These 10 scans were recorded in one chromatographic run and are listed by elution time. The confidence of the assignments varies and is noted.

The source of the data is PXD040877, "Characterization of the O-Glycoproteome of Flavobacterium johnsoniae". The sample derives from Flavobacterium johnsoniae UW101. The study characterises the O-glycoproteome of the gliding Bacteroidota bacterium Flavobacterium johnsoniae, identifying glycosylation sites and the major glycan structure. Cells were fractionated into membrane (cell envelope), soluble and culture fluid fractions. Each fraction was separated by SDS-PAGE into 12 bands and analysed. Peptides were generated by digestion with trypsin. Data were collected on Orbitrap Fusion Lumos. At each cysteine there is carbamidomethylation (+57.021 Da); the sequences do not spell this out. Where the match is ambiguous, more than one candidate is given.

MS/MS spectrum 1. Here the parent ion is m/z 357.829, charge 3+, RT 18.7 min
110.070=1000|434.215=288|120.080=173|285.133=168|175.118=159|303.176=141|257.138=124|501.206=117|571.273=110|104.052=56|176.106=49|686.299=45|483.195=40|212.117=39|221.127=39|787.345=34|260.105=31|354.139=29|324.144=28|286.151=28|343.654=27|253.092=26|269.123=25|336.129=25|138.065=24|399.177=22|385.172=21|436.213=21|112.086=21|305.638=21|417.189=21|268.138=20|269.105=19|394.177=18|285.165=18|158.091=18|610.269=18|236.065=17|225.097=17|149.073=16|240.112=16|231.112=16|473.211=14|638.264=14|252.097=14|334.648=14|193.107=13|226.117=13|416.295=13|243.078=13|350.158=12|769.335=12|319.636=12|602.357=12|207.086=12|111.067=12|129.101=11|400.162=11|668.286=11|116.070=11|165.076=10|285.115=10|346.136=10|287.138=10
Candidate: HFTDHMQR [very strong]
Intensity explained: 84% | Bonds covered: 6 of 7 | Neutral mass: 1070.465 Da
What each peak is: 175.12 (y1) | 303.18 (y2) | 434.22 (y3) | 571.27 (y4) | 686.30 (y5) | 343.65 (y5++) | 787.35 (y6) | 394.18 (y6++) | 285.13 (b2) | 501.21 (b4) | 638.26 (b5) | 319.64 (b5++) | 158.09 (y1-NH3) | 285.17 (y2-H2O) | 286.15 (y2-NH3) | 417.19 (y3-NH3) | 668.29 (y5-H2O) | 334.65 (y5-H2O++) | 769.34 (y6-H2O) | 385.17 (y6-H2O++) | 483.20 (b4-H2O) | 257.14 (a2) | 473.21 (a4) | 610.27 (a5) | 225.10 (internal DH-CO) | 253.09 (internal DH) | 260.11 (internal MQ) | 269.11 (internal HM) | 336.13 (internal TDH-H2O) | 354.14 (internal TDH) | 104.05 (imm(M)) | 110.07 (imm(H)) | 112.09 (imm(R-NH3)) | 120.08 (imm(F))

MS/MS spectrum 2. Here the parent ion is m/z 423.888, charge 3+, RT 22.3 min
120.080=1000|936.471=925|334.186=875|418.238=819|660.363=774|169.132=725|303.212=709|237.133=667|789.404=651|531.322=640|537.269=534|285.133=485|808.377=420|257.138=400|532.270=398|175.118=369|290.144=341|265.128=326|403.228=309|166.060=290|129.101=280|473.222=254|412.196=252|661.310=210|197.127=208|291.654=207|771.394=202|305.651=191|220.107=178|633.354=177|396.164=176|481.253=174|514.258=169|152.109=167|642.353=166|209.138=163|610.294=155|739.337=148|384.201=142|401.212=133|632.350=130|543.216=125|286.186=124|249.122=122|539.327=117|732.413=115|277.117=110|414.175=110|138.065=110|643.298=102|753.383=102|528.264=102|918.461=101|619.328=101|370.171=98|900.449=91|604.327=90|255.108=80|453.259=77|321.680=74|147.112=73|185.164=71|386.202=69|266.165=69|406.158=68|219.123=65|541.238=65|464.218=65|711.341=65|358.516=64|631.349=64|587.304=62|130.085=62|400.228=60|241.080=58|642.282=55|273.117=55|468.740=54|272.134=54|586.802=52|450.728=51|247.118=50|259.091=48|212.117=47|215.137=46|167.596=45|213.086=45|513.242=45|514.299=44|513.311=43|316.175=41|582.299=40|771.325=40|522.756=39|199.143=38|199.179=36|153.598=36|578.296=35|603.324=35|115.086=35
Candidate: unknown
Neutral mass: 1268.642 Da

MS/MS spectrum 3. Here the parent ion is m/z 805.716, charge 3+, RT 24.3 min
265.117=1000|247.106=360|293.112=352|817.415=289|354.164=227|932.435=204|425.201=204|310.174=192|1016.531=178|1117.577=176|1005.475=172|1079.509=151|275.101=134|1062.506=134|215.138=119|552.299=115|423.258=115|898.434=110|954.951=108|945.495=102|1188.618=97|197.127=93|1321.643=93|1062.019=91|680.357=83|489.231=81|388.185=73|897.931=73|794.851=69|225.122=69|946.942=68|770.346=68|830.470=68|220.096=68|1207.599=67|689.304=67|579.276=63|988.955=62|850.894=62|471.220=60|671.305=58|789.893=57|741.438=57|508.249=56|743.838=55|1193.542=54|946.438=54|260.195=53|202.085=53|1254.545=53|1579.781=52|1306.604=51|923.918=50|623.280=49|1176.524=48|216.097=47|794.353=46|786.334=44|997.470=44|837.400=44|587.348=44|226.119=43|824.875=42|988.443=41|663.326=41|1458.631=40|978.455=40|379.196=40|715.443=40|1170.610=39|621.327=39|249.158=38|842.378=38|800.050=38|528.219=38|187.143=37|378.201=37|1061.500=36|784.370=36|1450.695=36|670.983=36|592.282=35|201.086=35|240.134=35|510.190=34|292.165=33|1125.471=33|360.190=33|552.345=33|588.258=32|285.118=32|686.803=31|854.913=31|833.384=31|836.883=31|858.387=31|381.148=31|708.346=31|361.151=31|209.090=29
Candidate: EYLTNSEKENKFDHQELYK [very strong]
Intensity explained: 53% | Bonds covered: 15 of 18 | Neutral mass: 2414.126 Da
What each peak is: 310.17 (y2) | 423.26 (y3) | 552.30 (y4) | 680.36 (y5) | 817.42 (y6) | 932.44 (y7) | 1079.51 (y8) | 1207.60 (y9) | 1321.64 (y10) | 1450.70 (y11) | 789.89 (y12++) | 897.93 (y14++) | 954.95 (y15++) | 1005.48 (y16++) | 1062.02 (y17++) | 708.35 (y17+++) | 293.11 (b2) | 292.17 (y2-H2O) | 663.33 (y5-NH3) | 1061.50 (y8-H2O) | 946.44 (y15-NH3++) | 275.10 (b2-H2O) | 388.19 (b3-H2O) | 489.23 (b4-H2O) | 923.92 (b15-NH3++) | 265.12 (a2) | 378.20 (a3) | 187.14 (internal LT-CO) | 197.13 (internal LT-H2O) | 215.14 (internal LT) | 216.10 (internal TN) | 381.15 (internal DHQ) | 508.25 (internal HQEL) | 510.19 (internal DHQE) | 528.22 (internal FDHQ) | 898.43 (y14++ iso1) | 946.94 (y15-NH3++ iso1)

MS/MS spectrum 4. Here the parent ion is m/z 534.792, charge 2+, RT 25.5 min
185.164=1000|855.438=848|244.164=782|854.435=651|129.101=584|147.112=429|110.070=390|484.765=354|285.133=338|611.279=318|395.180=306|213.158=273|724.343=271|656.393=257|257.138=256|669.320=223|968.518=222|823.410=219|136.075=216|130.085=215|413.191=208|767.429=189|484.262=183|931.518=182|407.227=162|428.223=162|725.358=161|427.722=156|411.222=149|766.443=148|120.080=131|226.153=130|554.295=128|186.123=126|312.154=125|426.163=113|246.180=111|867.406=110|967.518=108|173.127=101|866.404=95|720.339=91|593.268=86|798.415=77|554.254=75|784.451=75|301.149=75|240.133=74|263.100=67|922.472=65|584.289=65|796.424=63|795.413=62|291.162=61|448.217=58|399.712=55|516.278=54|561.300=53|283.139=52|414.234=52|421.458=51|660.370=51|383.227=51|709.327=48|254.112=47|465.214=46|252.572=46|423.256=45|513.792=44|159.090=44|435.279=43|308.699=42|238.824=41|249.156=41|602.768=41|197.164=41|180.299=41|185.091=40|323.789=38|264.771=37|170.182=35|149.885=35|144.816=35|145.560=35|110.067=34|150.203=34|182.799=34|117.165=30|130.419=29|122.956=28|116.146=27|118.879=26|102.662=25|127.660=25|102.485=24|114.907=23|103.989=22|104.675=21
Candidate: HFQPVDVVK [very strong]
Intensity explained: 34% | Bonds covered: 6 of 8 | Neutral mass: 1067.569 Da
What each peak is: 147.11 (y1) | 246.18 (y2) | 656.39 (y6) | 784.45 (y7) | 931.52 (y8) | 285.13 (b2) | 413.19 (b3) | 724.34 (b6) | 823.41 (b7) | 922.47 (b8) | 129.10 (y1-H2O) | 130.09 (y1-NH3) | 766.44 (y7-H2O) | 767.43 (y7-NH3) | 395.18 (b3-H2O) | 257.14 (a2) | 795.41 (a7) | 312.15 (internal PVD) | 411.22 (internal PVDV) | 110.07 (imm(H)) | 120.08 (imm(F))
Apparently also in the isolation window: VLGKDFYPK [z=2] - 213.16 (b2) | 244.16 (y2) | 407.23 (y3) | 554.30 (y4) | 660.37 (b6) | 669.32 (y5) | 854.44 (y7) | 967.52 (y8)

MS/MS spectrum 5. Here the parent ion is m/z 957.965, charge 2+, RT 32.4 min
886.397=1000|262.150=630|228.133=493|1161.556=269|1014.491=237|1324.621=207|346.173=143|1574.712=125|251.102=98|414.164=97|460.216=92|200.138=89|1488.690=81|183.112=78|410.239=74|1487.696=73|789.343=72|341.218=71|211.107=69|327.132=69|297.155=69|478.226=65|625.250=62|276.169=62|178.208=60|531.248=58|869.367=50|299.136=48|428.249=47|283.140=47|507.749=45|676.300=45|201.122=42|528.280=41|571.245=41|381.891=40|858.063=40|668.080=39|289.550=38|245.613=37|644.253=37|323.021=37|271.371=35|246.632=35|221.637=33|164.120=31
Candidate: LNISYYFKPNSGPGDSR [very strong]
Intensity explained: 82% | Bonds covered: 10 of 16 | Neutral mass: 1913.915 Da
What each peak is: 262.15 (y2) | 531.25 (y5) | 789.34 (y8) | 886.40 (y9) | 1014.49 (y10) | 507.75 (y10++) | 1161.56 (y11) | 1324.62 (y12) | 1487.70 (y13) | 1574.71 (y14) | 228.13 (b2) | 341.22 (b3) | 428.25 (b4) | 571.25 (y6-NH3) | 869.37 (y9-NH3) | 211.11 (b2-NH3) | 410.24 (b4-H2O) | 200.14 (a2) | 183.11 (internal IS-H2O) | 201.12 (internal IS) | 251.10 (internal SY) | 276.17 (internal FK) | 299.14 (internal YY-CO) | 327.13 (internal YY) | 414.16 (internal SYY) | 478.23 (internal NISY) | 1488.69 (y13 iso1)

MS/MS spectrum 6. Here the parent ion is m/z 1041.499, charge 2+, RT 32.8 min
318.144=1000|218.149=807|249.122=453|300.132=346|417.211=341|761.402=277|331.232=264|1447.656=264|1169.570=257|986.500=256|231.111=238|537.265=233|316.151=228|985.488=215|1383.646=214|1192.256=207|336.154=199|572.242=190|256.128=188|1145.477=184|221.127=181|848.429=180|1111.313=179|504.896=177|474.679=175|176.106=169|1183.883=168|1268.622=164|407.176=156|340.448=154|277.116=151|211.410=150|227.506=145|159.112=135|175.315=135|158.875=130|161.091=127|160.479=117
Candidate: FTSVSIDVTM[Oxidation]HSSDEVIAK [strong]
Intensity explained: 56% | Bonds covered: 8 of 18 | Neutral mass: 2080.983 Da
What each peak is: 218.15 (y2) | 331.23 (y3) | 761.40 (y7) | 848.43 (y8) | 985.49 (y9) | 1447.66 (y13) | 249.12 (b2) | 336.15 (b3) | 1169.57 (y11-CH4SO) | 231.11 (b2-H2O) | 318.14 (b3-H2O) | 417.21 (b4-H2O) | 221.13 (a2) | 316.15 (internal SID) | 986.50 (y9 iso1)

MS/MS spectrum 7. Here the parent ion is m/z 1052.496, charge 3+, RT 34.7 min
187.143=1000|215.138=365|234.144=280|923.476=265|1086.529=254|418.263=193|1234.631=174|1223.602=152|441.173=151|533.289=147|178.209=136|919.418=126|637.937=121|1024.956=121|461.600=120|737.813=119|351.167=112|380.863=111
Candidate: TIEDTNQNGQFDKNDVLHYNYIDLASK [strong]
Intensity explained: 71% | Bonds covered: 7 of 26 | Neutral mass: 3154.466 Da
What each peak is: 234.14 (y2) | 418.26 (y4) | 533.29 (y5) | 923.48 (y8) | 1086.53 (y9) | 1223.60 (y10) | 215.14 (b2) | 187.14 (a2) | 441.17 (internal YNY)

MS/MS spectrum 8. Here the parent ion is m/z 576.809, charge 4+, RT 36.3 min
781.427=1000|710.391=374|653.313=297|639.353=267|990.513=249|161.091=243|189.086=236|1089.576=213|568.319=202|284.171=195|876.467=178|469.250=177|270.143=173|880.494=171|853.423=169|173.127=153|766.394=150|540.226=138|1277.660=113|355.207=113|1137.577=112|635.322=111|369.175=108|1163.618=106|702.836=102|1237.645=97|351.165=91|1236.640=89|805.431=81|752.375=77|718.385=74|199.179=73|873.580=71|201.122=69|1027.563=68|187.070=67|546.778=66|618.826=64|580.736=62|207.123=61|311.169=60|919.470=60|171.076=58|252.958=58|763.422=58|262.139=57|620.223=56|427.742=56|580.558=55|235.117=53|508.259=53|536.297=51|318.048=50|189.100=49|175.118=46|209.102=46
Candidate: STVANPHPIFVNFVAAAVNAHK [very strong]
Intensity explained: 54% | Bonds covered: 11 of 21 | Neutral mass: 2303.207 Da
What each peak is: 284.17 (y2) | 355.21 (y3) | 469.25 (y4) | 568.32 (y5) | 639.35 (y6) | 710.39 (y7) | 781.43 (y8) | 880.49 (y9) | 1027.56 (y10) | 189.09 (b2) | 1163.62 (b11) | 1277.66 (b12) | 171.08 (b2-H2O) | 270.14 (b3-H2O) | 161.09 (a2) | 173.13 (internal TV-CO) | 201.12 (internal TV) | 207.12 (internal PH-CO) | 209.10 (internal AH) | 235.12 (internal PH) | 718.39 (internal PIFVNF)

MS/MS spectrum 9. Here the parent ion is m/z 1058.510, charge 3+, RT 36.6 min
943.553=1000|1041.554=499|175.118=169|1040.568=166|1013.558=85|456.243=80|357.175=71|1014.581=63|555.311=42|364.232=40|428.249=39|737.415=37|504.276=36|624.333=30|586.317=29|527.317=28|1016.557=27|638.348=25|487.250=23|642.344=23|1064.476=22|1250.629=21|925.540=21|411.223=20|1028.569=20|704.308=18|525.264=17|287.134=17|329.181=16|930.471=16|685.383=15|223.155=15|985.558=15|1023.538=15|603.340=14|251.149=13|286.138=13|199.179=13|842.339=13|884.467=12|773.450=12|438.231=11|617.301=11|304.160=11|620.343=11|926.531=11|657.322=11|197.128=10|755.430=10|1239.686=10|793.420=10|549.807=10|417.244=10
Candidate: ILHIDSNHPVLWNQLEEAGFENHADFK [weak]
Neutral mass: 3172.508 Da
What each peak is: 617.30 (y5) | 1064.48 (y9) | 364.23 (b3) | 793.42 (b7) | 930.47 (b8) | 1239.69 (b11) | 620.34 (b11++) | 199.18 (a2)

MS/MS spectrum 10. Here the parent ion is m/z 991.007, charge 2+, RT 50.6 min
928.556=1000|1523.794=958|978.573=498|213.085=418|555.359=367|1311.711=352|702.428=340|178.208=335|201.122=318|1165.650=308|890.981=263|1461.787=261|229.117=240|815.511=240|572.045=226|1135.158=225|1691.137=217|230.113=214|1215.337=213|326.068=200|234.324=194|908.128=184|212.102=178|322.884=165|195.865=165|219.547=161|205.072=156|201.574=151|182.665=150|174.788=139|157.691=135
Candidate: VEQTPDFWYIFPIGLR [strong]
Intensity explained: 37% | Bonds covered: 7 of 15 | Neutral mass: 1979.999 Da
What each peak is: 555.36 (y5) | 702.43 (y6) | 815.51 (y7) | 978.57 (y8) | 1311.71 (y10) | 1523.79 (y12) | 229.12 (b2) | 201.12 (a2)